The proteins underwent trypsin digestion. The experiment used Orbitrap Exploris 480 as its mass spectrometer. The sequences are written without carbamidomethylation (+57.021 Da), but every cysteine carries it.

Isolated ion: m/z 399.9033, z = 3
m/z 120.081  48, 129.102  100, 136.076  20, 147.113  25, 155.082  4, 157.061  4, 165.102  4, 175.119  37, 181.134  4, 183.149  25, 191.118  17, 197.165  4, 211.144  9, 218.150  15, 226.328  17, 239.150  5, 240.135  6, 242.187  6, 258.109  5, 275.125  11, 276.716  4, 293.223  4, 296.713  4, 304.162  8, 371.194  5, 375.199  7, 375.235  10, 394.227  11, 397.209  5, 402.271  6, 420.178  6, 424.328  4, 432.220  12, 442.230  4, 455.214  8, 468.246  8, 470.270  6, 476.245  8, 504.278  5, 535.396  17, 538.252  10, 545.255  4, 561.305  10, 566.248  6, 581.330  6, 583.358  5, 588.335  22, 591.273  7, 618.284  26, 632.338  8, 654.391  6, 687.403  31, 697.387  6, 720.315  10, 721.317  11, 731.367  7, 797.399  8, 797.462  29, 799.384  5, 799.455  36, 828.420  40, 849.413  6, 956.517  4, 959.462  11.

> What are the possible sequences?
KLKPLGEQER (confidence 99%)

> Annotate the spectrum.
175.119  y1
242.187  b2
304.162  y2
375.235  b7-NH3++
394.227  p-NH3+++
432.220  y3
618.284  y5
731.367  y6
828.420  y7
956.517  y8
Probable second peptide in the scan: AFQKEDTAER/3 at m/z 398.86, with y3 375.199, y4 476.245, y5 591.273, y6 720.315